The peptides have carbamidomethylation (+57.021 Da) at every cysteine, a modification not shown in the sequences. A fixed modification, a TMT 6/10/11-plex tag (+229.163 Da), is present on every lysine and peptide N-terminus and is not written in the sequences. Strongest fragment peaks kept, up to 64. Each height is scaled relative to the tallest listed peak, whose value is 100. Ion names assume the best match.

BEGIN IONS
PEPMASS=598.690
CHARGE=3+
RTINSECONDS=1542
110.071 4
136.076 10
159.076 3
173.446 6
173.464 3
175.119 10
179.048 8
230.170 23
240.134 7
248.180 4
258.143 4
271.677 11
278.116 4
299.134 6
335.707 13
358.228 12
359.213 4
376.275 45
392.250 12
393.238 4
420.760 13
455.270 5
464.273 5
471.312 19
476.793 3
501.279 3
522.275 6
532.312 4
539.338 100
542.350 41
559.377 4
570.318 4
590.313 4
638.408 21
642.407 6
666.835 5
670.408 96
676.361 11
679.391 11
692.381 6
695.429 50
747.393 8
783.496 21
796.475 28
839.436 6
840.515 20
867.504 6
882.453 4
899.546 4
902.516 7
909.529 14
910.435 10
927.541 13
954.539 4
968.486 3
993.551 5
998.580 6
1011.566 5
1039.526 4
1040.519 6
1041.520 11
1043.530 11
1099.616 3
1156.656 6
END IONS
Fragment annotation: 376.275 [y1 +K] | 539.338 [y2 +Y] | 638.408 [y3 +V] | 695.429 [y4 +G] | 796.475 [y5 +T] | 867.504 [y6 +A] | 954.539 [y7 +S] | 1011.566 [y8 +G] | 358.228 [b1 +Q] | 471.312 [b2 +L] | 542.350 [b3 +A] | 670.408 [b4 +Q] | 783.496 [b5 +L] | 840.515 [b6 +G] | 927.541 [b7 +S] | 998.580 [b8 +A] | 1156.656 [b10 +TG] | 993.551 [y8-H2O] | 909.529 [b7-H2O] | 899.546 [a7] | 159.076 [int(SA)] | 240.134 [int(LGS-H2O)] | 258.143 [int(LGS)] | 136.076 [imm(Y)] | 230.170 [tag ion]
Interpretation: QLAQLGSATGVYK
Probability: 99%
Molecular formula: C75[13C]8H138N18[15N]2O23
Calculated monoisotopic mass: 1793.0453 Da
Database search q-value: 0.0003
Neutral mass: 1793.048 Da

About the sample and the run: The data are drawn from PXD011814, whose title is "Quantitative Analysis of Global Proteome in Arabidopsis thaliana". The sample was sourced from Arabidopsis thaliana. Protease for the digest: trypsin. Instrument and fragmentation method: Q Exactive, HCD.